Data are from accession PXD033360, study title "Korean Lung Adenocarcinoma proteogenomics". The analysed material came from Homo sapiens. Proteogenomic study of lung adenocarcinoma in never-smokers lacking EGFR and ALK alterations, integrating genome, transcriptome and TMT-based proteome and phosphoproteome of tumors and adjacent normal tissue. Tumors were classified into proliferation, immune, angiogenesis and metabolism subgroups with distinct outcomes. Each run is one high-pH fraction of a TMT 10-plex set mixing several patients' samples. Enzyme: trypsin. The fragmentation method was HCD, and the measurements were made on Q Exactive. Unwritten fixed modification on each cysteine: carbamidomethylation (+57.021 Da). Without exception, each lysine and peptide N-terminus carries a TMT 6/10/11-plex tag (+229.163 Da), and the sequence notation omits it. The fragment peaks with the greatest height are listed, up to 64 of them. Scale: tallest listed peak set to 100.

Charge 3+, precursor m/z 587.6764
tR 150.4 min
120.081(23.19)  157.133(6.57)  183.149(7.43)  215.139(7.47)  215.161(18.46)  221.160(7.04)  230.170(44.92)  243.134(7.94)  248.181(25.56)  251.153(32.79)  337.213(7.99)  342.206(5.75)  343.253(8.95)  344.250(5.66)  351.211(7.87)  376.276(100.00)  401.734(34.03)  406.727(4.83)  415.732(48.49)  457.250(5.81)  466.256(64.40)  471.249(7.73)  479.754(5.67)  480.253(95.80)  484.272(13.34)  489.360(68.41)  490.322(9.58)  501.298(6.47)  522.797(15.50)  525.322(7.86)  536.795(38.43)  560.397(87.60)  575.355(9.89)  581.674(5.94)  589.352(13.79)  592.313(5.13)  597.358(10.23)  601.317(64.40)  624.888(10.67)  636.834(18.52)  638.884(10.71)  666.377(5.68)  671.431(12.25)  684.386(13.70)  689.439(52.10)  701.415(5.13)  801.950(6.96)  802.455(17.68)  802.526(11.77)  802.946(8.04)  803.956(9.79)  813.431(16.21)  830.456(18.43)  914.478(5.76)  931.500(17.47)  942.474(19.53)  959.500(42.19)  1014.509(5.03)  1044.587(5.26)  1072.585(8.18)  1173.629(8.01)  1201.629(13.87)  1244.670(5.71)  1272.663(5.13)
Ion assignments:
  376.28 y1
  489.36 y2
  560.40 y3
  689.44 y4
  802.53 y5
  501.30 b2
  251.15 b2++
  701.42 b4
  351.21 b4++
  830.46 b5
  415.73 b5++
  959.50 b6
  480.25 b6++
  1072.59 b7
  536.80 b7++
  1201.63 b8
  601.32 b8++
  1272.66 b9
  636.83 b9++
  671.43 y4-H2O
  484.27 b2-NH3
  597.36 b3-NH3
  684.39 b4-NH3
  342.21 b4-H2O++
  813.43 b5-NH3
  406.73 b5-H2O++
  942.47 b6-NH3
  471.25 b6-H2O++
  592.31 b8-H2O++
  931.50 a6
  1044.59 a7
  1173.63 a8
  1244.67 a9
  581.67 precursor-H2O+++
  215.14 internal EL-CO
  243.13 internal EL
  230.17 tag ion
Ranked matches:
1. RDLSEELEALK	confident
Modified residues: only the fixed ones
Formula: C71[13C]8H135N17[15N]2O25
Calculated mass: 1760.0086 Da
Mass error: -0.7 ppm
Matched intensity: 72%
Backbone bonds with an ion: 8 of 10
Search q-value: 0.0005
From protein: Myosin-10 (MYH10, P35580)
Location: 1142-1152
Species: Homo sapiens
Order not fixed by the main ion series: R1-D2, L3-S4